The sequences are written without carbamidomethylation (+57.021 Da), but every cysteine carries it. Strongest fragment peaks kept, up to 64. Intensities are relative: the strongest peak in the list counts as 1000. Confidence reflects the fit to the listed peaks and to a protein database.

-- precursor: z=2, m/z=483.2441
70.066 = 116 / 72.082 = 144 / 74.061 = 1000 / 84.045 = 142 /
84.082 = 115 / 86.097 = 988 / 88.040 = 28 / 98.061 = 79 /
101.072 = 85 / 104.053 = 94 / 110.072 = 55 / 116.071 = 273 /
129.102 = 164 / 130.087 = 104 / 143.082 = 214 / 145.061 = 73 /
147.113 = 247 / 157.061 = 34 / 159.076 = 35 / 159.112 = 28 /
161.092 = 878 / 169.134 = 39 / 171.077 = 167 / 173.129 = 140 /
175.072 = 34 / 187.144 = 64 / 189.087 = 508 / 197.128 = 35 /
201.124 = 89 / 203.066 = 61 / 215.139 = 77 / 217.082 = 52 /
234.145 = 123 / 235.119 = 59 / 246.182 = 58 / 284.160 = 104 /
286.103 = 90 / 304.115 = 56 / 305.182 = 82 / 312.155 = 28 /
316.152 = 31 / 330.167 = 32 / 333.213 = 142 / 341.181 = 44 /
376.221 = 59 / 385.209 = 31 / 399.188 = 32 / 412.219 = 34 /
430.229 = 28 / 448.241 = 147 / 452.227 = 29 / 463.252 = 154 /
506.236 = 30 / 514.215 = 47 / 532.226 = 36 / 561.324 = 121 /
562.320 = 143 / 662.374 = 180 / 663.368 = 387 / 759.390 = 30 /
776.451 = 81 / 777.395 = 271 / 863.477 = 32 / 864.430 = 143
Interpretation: TSDTLDSVK
Match confidence: 0.99
Modifications: none
Calculated mass: 964.4713 Da
Explained intensity: 67%
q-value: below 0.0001
Observed mass: 964.474 Da
Peak labels:
a1 74.061
Imm-L/I 86.097
a2 161.092
b2 189.087
y7 777.395
y1 147.113
y6 662.374
b2-H2O 171.077
y1-H2O 129.102
y4 448.241
Imm-V 72.082
y8 864.430
y3 333.213
y5 561.324
Imm-K-NH3 84.082
y1-NH3 130.087
b3-H2O 286.103
internal TL 215.139
internal TL-CO 187.144
internal SD 203.066
y2 246.182
b3 304.115
internal DT 217.082
internal TL-H2O 197.128
internal SD-CO 175.072
internal DTL 330.167
internal LDS 316.152
y7-H2O 759.390
y4-H2O 430.229
Imm-D 88.040
internal DTL-H2O 312.155
Another precursor seems to contribute: TSITVSAASK, 2+, precursor 482.77. Ions: y2 234.145, y3 305.182, y4 376.221, y5 463.252, y6 562.320, y7 663.368, y8 776.451

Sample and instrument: The proteins had been digested by trypsin. MS2 fragmentation method: HCD.